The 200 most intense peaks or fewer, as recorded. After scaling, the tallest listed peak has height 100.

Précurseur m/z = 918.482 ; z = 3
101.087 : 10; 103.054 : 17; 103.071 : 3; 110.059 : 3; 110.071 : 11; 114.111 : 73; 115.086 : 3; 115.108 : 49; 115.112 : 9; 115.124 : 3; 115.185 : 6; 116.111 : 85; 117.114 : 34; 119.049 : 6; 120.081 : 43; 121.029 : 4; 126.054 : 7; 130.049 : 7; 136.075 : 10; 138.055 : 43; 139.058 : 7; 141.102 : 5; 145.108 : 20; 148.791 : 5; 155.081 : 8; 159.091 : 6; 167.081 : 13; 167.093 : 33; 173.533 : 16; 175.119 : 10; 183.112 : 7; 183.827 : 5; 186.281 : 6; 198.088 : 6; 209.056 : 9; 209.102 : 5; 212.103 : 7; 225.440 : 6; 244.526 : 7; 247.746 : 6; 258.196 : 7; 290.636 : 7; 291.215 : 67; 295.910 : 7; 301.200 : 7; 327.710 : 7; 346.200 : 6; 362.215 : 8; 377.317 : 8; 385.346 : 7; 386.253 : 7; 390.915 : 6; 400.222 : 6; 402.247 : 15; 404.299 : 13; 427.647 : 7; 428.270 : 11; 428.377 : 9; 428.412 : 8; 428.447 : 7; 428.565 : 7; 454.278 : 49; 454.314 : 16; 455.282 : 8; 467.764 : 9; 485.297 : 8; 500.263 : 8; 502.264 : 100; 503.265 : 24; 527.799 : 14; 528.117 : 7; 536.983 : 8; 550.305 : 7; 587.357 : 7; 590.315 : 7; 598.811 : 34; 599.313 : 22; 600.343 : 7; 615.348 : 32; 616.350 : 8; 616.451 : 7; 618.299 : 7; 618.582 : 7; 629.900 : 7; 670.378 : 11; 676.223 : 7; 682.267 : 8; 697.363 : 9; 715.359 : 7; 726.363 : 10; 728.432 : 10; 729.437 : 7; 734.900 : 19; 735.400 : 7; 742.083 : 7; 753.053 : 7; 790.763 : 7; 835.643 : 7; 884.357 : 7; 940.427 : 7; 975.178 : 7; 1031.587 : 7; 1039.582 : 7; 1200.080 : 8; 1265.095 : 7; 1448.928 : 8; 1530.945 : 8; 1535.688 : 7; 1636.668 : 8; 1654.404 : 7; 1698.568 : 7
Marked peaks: y1+ +K(itraq4) = 291.215 | y2+ +Y = 454.278 | y4+ +NE = 697.363 | y8++ = 670.378 | y9++ +E = 734.900 | b1+ +(itraq4)-L = 258.196 | b3+ +ED = 502.264 | b4+ +L = 615.348 | b5+ +L = 728.432 | a4+ = 587.357 | immonium Y = 136.075 | whole tag = 145.108 | reporter = 114.111 | reporter = 115.108 | reporter = 115.112 | reporter = 116.111 | reporter = 117.114 | y2+ isotope = 455.282 | b3+ isotope = 503.265 | b4+ isotope = 616.350 | b5+ isotope = 729.437 | y9++ isotope = 735.400
Candidate peptides:
1. (itraq4)-LEDLLQDAQDEK(itraq4)EQLNEYK(itraq4): 99%
Modified residues: an iTRAQ 4-plex tag on the N-terminus, an iTRAQ 4-plex tag on K12 and an iTRAQ 4-plex tag on K19
Elemental formula: C111[13C]9H193N28[15N]3O42
Share of listed intensity explained: 44%
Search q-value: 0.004
From protein: Plectin (PLEC, Q15149)
Residues: 897-915
Precursor neutral mass: 2752.424 Da

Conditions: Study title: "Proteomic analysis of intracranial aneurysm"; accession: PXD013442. Organism(s): Homo sapiens. Sample details: material: brain vessel tissue; groups in itraq mix: control and three intracranial aneurysm subgroups (pooled). The protease here was trypsin. How were the spectra acquired? On LTQ Orbitrap, using HCD.